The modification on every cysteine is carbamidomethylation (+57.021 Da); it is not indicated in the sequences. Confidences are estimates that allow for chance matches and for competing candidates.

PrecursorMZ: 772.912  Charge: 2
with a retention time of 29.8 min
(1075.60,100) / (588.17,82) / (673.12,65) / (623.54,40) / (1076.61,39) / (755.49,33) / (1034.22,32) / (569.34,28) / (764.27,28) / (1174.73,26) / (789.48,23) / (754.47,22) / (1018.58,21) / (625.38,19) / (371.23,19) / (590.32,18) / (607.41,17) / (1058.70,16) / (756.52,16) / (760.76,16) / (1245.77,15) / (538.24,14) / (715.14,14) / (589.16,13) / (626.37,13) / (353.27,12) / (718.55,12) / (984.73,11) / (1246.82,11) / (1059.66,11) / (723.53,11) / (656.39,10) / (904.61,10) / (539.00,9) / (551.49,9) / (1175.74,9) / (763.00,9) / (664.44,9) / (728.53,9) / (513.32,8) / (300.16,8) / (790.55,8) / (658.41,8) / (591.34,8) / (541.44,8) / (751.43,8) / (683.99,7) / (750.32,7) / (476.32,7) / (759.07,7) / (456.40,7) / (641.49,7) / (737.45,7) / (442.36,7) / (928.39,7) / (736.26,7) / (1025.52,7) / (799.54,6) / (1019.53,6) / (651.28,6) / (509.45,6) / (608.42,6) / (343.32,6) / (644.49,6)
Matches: {"SIVAVGNDAKNMIGR": 0.99}
Mods: none
Formula: C64H113N21O21S
Calculated monoisotopic mass: 1543.8141 Da
Explained intensity: 59%
Backbone bonds with an ion: 10 of 14
Protein: Cell shape-determining protein MreB (mreB, Q01465)
Residues: 43-57
Taxon: Bacillus subtilis
Precursor neutral mass: 1543.809 Da
Stretches of unproven order: S1-I2, M12-R15
Assigned peaks:
m/z 476.32: y4
m/z 590.32: y5
m/z 718.55: y6
m/z 789.48: y7
m/z 904.61: y8
m/z 1018.58: y9
m/z 1075.60: y10
m/z 538.24: y10²⁺
m/z 1174.73: y11
m/z 588.17: y11²⁺
m/z 1245.77: y12
m/z 623.54: y12²⁺
m/z 673.12: y13²⁺
m/z 300.16: b3
m/z 371.23: b4
m/z 641.49: b7
m/z 353.27: b4-H2O
m/z 509.45: b6-H2O
m/z 343.32: a4
m/z 442.36: a5
m/z 799.54: a9
m/z 764.27: precursor-H2O²⁺
m/z 591.34: y5 iso1
m/z 790.55: y7 iso1
m/z 1019.53: y9 iso1
m/z 1076.61: y10 iso1
m/z 1175.74: y11 iso1
m/z 1246.82: y12 iso1

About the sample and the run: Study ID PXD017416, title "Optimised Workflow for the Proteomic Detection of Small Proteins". Taxon: Bacillus subtilis subsp. subtilis str. 168. Experimental condition: strain: 168 trp+; material: cells (intracellular proteins); extract: Arg-C digest; method: LTQ Orbitrap Elite, CID. Fragmentation was carried out by CID. Fragments were measured at unit resolution, so match them within 0.5 m/z.